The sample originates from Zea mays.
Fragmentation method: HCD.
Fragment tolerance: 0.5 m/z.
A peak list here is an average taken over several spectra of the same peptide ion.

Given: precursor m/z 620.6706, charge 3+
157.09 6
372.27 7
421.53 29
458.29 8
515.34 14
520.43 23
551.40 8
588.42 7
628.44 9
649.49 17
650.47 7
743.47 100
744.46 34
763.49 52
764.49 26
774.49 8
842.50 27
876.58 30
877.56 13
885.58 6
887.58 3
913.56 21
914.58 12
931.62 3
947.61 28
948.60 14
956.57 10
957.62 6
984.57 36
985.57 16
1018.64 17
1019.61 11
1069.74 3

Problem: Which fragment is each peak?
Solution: y1-H2O = 157.09, b7²⁺ = 372.27, y3 or b8²⁺ = 421.53, b4 = 458.29, b5 = 515.34, y4 = 520.43, b6 = 628.44, y5 = 649.49, y5 13C = 650.47, b7 = 743.47, b7 13C = 744.46, y6 = 763.49, y6 13C = 764.49, b8 = 842.50, y7 = 876.58, y7 13C = 877.56, a9 = 885.58, b9 = 913.56, b9 13C = 914.58, y8 = 947.61, y8 13C = 948.60, a10 = 956.57, b10 = 984.57, b10 13C = 985.57, y9 = 1018.64, y9 13C = 1019.61

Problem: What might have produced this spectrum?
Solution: RTAEGIDVAALNEVFVR
Posterior probability: 0.99

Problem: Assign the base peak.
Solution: mz=743.47; ion=b7; description=the first 7 residues (RTAEGID), charge 1+

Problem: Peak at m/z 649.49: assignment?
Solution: The signal at m/z 649.49 corresponds to y5, namely the last 5 residues (EVFVR), charge 1+.

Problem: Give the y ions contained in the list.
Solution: y4, y5, y6, y7, y8 and y9.

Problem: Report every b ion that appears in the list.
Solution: b4, b5, b6, b7, b8, b9 and b10.